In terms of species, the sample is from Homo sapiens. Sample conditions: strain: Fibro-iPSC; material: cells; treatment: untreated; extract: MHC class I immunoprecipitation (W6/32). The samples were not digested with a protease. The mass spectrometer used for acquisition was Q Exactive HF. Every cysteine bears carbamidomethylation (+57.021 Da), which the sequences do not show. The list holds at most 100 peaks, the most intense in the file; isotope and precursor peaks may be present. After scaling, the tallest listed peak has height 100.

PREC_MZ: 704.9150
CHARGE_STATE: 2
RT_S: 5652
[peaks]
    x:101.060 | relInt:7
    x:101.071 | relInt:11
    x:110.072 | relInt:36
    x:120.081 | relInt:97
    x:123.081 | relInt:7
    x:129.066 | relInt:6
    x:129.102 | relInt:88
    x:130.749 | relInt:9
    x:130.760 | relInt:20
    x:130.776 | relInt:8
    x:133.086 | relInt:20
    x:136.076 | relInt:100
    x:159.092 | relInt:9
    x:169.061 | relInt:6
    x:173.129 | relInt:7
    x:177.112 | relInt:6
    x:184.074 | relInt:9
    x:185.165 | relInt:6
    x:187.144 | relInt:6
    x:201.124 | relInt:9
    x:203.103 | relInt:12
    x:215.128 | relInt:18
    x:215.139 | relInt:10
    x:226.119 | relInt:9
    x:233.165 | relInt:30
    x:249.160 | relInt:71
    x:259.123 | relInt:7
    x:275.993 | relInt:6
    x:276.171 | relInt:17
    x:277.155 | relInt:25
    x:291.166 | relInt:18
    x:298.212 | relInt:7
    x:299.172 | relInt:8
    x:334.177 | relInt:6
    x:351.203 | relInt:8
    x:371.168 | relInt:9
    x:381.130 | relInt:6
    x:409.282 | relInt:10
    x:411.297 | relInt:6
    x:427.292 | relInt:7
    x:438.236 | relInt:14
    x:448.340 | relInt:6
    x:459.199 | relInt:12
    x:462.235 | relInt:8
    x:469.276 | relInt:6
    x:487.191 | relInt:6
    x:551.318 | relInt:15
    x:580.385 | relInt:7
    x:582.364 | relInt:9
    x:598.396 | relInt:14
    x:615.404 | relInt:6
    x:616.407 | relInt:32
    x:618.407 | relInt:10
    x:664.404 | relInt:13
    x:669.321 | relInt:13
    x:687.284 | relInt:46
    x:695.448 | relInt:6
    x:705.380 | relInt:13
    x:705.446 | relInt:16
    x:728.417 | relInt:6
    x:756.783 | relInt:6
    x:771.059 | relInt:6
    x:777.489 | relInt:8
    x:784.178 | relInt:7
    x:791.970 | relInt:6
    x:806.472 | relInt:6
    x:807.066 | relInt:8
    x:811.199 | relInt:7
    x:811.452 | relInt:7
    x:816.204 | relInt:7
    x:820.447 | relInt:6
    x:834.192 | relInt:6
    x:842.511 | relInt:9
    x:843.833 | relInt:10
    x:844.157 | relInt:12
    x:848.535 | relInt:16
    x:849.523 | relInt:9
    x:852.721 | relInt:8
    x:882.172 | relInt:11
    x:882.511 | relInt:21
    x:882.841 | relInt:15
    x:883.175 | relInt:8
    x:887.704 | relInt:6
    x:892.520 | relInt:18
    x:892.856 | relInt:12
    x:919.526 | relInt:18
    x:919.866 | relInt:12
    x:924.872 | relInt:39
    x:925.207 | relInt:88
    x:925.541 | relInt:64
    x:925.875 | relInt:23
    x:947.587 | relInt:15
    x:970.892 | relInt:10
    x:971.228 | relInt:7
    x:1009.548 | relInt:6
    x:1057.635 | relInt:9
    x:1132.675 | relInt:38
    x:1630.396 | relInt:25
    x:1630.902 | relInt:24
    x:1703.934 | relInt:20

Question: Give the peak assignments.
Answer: Imm-Q (101.071) | Imm-F (120.081) | Imm-Y (136.076) | a2 (249.160) | b2 (277.155) | y3 (291.166) | int AIL (298.212) | int LGQ (299.172) | b3 (334.177) | int AILL (411.297) | y4 (438.236) | b4 (462.235) | y5 (551.318) | y6 (664.404) | y7 (777.489) | y9 (947.587) | y10-H2O (1057.635) | y11 (1132.675)

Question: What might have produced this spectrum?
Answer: YLGQVAILLFKSG
Certainty: 99%
Could also be: none close

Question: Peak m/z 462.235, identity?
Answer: m/z 462.235: b4, the first 4 residues (YLGQ), charge 1+.